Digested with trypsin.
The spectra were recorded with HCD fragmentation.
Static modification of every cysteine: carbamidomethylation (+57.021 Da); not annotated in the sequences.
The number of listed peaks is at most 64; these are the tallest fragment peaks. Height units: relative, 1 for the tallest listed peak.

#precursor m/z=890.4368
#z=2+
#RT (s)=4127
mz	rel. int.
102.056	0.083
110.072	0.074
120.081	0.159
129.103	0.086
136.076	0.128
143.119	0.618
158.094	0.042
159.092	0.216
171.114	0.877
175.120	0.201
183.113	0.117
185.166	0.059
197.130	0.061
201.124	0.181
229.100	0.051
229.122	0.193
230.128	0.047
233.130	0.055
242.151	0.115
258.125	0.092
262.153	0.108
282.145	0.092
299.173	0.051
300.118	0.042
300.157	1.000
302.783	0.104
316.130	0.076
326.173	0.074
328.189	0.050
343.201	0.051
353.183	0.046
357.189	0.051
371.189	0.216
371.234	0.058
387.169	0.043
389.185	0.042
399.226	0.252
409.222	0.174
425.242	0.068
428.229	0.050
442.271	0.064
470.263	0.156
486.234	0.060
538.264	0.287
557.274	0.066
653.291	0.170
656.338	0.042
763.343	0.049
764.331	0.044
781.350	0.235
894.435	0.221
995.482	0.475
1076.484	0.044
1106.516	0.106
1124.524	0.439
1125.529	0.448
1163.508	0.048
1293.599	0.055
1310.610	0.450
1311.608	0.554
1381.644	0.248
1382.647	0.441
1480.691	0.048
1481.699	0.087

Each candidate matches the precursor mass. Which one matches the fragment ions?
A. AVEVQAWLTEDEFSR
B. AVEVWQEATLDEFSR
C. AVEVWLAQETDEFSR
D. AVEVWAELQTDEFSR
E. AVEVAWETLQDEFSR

It is E, AVEVAWETLQDEFSR. The number of matched b and y ions is 10 for A, 10 for B, 10 for C, 13 for D and 16 for E.

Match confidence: very strong, 99%
Matched peaks: 175.12 [y1]; 262.15 [y2]; 409.22 [y3]; 538.26 [y4]; 653.29 [y5]; 781.35 [y6]; 894.44 [y7]; 995.48 [y8]; 1124.52 [y9]; 1310.61 [y10]; 1381.64 [y11]; 171.11 [b2]; 300.16 [b3]; 399.23 [b4]; 470.26 [b5]; 656.34 [b6]; 158.09 [y1-NH3]; 763.34 [y6-H2O]; 764.33 [y6-NH3]; 1106.52 [y9-H2O]; 282.15 [b3-H2O]; 143.12 [a2]; 371.23 [a4]; 442.27 [a5]; 230.13 [internal-AW-CO]; 242.15 [internal-LQ]; 258.13 [internal-AW]; 316.13 [internal-WE]; 328.19 [internal-VEV]; 343.20 [internal-TLQ]; 387.17 [internal-AWE]; 486.23 [internal-EVAW]; 102.06 [imm E]; 120.08 [imm F]; 159.09 [imm W]; 1125.53 [y9 M+1]; 1311.61 [y10 M+1]